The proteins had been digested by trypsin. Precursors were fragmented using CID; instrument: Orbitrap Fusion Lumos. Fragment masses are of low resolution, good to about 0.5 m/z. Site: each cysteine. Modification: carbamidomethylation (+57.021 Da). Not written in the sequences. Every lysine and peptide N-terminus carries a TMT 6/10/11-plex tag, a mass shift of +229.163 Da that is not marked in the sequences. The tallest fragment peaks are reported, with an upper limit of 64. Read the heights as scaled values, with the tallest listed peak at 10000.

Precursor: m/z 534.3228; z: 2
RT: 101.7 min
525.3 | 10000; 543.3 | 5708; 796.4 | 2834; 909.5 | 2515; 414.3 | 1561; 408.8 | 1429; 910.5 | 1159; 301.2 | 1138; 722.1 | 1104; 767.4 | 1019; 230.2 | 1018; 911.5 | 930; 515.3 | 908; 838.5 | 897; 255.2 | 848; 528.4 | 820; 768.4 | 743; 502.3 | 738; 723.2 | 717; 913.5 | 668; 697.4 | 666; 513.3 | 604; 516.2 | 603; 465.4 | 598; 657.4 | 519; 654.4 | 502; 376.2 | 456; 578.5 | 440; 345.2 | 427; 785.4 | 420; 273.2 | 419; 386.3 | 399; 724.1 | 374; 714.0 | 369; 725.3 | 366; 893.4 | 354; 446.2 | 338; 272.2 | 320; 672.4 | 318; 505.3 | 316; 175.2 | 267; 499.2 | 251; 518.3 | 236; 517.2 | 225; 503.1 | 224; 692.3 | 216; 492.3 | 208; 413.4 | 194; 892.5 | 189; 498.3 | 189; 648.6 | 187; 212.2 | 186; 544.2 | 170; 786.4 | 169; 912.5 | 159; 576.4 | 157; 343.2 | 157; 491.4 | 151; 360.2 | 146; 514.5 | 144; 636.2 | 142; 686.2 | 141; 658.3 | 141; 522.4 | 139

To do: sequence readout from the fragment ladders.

With a charge of 2+, the precursor at m/z 534.3228 amounts to 1066.631 Da as a neutral molecule.

In the y series, reading runs from the C-terminus and begins at water plus a proton (19.018):
y1 175.2: +156.2 = R
y2 272.2: +97.0 = P
y ion 654.4: +382.2 = an unresolved gap
y ion 767.4: +113.0 = L/I
Taking the last y ion from MH+ leaves 300.2 = A with the terminal +229.16

b series read N-terminus first; origin at a proton (1.007):
b1 301.2: +300.2 = A with the terminal +229.16
b2 414.3: +113.1 = L/I
b3 543.3: +129.0 = E
b5 697.4: +154.1 = perhaps G + P (order unknown)
b6 796.4: +99.0 = V
b7 893.4: +97.0 = P
From the last b ion up to MH+ less water: 156.2 = R

So far the sequence reads ALE<gap 154.1>VPR, with masses in place of the unread parts. Each L may be isoleucine.

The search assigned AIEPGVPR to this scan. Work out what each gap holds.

PG weighs 154.074, for the gap of 154.1.
Its calculated mass is 1066.634 Da, and the precursor gives 1066.631.

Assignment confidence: 99%
Peak annotations: 175.2 y1+ | 255.2 y2-NH3+ | 272.2 y2+ | 273.2 a1+ | 301.2 b1+ | 386.3 a2+ | 414.3 b2+ | 515.3 a3+ | 543.3 b3+ | 544.2 b3+ 13C | 654.4 y6+ | 697.4 b5+ | 767.4 y7+ | 796.4 b6+ | 893.4 b7+